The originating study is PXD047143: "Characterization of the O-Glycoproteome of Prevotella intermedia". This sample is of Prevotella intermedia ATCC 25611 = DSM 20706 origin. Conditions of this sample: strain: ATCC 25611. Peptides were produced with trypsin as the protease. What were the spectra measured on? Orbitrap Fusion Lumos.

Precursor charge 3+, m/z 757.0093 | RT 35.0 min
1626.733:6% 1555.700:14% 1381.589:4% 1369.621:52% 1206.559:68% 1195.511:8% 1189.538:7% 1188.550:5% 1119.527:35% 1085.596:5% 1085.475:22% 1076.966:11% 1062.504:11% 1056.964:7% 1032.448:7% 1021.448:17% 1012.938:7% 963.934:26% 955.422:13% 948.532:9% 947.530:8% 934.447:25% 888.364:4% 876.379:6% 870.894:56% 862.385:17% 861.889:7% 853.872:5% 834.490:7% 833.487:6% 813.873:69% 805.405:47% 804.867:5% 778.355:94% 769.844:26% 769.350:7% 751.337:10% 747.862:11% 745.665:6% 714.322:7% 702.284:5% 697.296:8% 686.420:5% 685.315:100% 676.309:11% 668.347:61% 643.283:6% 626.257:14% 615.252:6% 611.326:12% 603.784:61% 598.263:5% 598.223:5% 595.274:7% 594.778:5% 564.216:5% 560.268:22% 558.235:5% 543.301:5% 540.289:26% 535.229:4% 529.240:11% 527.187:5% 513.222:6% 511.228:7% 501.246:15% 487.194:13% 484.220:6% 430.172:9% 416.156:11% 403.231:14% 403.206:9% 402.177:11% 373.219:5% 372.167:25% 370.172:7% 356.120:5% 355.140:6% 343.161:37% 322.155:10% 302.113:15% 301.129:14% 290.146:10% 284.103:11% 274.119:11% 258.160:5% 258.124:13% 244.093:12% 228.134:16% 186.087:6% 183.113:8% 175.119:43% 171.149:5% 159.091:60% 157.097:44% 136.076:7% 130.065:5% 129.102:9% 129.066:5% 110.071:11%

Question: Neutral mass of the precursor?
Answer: (m/z − 1.00728) × 3 = 2268.006 Da.

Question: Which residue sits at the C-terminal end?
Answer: Arginine, written R.

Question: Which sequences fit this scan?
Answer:
#1 VGADWNAWYSGQEHGAHLDR | 99%

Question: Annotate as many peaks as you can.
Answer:
110.071,immonium H
129.066,int(GA)
129.102,a2
136.076,immonium Y
157.097,b2
159.091,immonium W
175.119,y1
186.087,int(NA)
228.134,b3
244.093,int(GAD)
258.124,int(AW)
274.119,int(DW-28)
290.146,y2
301.129,int(WN)
302.113,int(DW)
343.161,b4
372.167,int(WNA)
403.206,y7(2+)
403.231,y3
416.156,int(DWN)
430.172,int(GADW)
487.194,int(ADWN)
501.246,a5
511.228,b5-18
529.240,b5
535.229,int(NAWY)
540.289,y4
560.268,y10(2+)
594.778,y11-18(2+)
595.274,y11-17(2+)
603.784,y11(2+)
611.326,y5
626.257,b6-17
643.283,b6
668.347,y6
676.309,y12-18(2+)
685.315,y12(2+)
697.296,b7-17
714.322,b7
751.337,parent-17(3+)
769.350,y13-18(2+)
769.844,y13-17(2+)
778.355,y13(2+)
804.867,y14-18(2+)
805.405,y7
813.873,y14(2+)
861.889,y15-18(2+)
862.385,y15-17(2+)
870.894,y15(2+)
934.447,y8
955.422,y16-17(2+)
963.934,y16(2+)
1012.938,y17-17(2+)
1021.448,y17(2+)
1056.964,y18(2+)
1062.504,y9
1076.966,y19-17(2+)
1085.475,y19(2+)
1119.527,y10
1188.550,y11-18
1189.538,y11-17
1206.559,y11
1369.621,y12
1555.700,y13
1626.733,y14